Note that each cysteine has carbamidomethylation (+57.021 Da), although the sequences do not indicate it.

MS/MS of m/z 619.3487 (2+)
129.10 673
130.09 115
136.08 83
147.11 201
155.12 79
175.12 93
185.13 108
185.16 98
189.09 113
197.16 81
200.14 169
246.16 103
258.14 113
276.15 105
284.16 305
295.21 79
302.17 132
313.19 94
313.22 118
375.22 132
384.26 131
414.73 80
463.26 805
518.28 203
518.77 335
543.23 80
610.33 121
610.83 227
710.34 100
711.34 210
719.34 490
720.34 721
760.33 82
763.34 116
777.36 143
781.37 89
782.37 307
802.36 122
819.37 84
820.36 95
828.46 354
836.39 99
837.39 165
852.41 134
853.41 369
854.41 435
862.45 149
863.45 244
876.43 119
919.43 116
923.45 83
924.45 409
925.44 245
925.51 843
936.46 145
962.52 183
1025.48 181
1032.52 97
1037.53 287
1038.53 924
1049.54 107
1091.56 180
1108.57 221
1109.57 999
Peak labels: 175.12 y(1)+ +R | 246.16 y(2)+ +A | 828.46 y(7)+ | 414.73 y(7)++ | 925.51 y(8)+ +P | 463.26 y(8)++ | 185.13 b(2)+ +LA | 313.19 b(3)+ +Q | 518.28 y(9)-H2O++ | 518.77 y(9)-NH3++
Peptide call: LAQPPKDLEAR (high, 98%)
PTMs: none; Calculated mass: 1236.6826 Da; Precursor mass error: +0.2 ppm; Share of listed intensity explained: 21%; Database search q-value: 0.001; Protein match: DNA-binding protein RFX5 (RFX5, P48382); Protein positions: 284-294; Organism: Homo sapiens; Neutral mass: 1236.683 Da
Likely also present: KALAAAGYDVEK [z=2] - 147.11 y(1)+ | 200.14 b(2)+ | 276.15 y(2)+ | 313.22 b(3)+ | 375.22 y(3)+ | 384.26 b(4)+ | 710.34 y(6)+ | 781.37 y(7)+ | 852.41 y(8)+ | 923.45 y(9)+

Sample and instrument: Organism: Homo sapiens. Sample details: strain: JVM2; material: nuclear protein extract; genotype: BioID2-SOX11 fusion; treatment: doxycycline 0.1 ug/mL and biotin 50 uM; time: 24 h; extract: streptavidin pull-down of biotinylated proteins. Digested with trypsin. Fragmentation: HCD; instrument: Orbitrap Fusion Lumos.